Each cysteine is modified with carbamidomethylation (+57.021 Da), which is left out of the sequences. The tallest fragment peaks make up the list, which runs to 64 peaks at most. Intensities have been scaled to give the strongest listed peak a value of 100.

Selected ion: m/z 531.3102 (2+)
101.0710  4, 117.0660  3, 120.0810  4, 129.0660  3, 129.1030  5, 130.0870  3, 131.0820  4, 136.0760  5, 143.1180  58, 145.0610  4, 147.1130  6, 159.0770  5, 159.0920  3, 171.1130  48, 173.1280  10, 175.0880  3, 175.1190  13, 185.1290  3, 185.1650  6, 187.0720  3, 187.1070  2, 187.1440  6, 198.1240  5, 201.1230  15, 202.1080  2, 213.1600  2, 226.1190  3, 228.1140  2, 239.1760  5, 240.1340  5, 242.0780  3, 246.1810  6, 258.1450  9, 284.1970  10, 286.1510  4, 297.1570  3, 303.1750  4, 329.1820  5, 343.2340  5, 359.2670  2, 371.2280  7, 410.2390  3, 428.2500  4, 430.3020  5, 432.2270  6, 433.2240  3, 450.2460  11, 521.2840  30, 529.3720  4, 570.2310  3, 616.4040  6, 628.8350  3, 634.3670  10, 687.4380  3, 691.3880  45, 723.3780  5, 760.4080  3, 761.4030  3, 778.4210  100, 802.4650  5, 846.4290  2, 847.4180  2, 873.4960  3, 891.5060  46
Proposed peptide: AVISGIAFQR
How sure: 99%
Next best: nothing close
Elemental formula: C48H80N14O13
Calculated mass: 1060.6029 Da
Precursor error: +2.7 ppm
Cleavages seen: 8 of 9
Protein match: Aspartokinase (C7S16_1268, A0AAW9D5E5)
Location: 260-269
Annotated peaks:
y1: 175.1190
y2: 303.1750
y3: 450.2460
y4: 521.2840
y5: 634.3670
y6: 691.3880
y7: 778.4210
y8: 891.5060
b2: 171.1130
b3: 284.1970
b4: 371.2280
b5: 428.2500
y2-NH3: 286.1510
y3-NH3: 433.2240
y7-H2O: 760.4080
y8-H2O: 873.4960
b5-H2O: 410.2390
a2: 143.1180
a4: 343.2340
int SG-CO: 117.0660
int SG: 145.0610
int IS-CO: 173.1280
int IA: 185.1290
int VI-CO: 185.1650
int IS: 201.1230
int VI: 213.1600
int ISG-H2O: 240.1340
int ISG: 258.1450
int SGIA: 329.1820
imm Q: 101.0710
imm F: 120.0810

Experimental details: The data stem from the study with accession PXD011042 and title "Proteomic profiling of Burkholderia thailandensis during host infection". Organisms in this study: Homo sapiens and Burkholderia thailandensis. Recorded for this sample: extract: total lysate (input); fraction: gel band 10. The proteins underwent trypsin digestion. MS instrument: Q Exactive.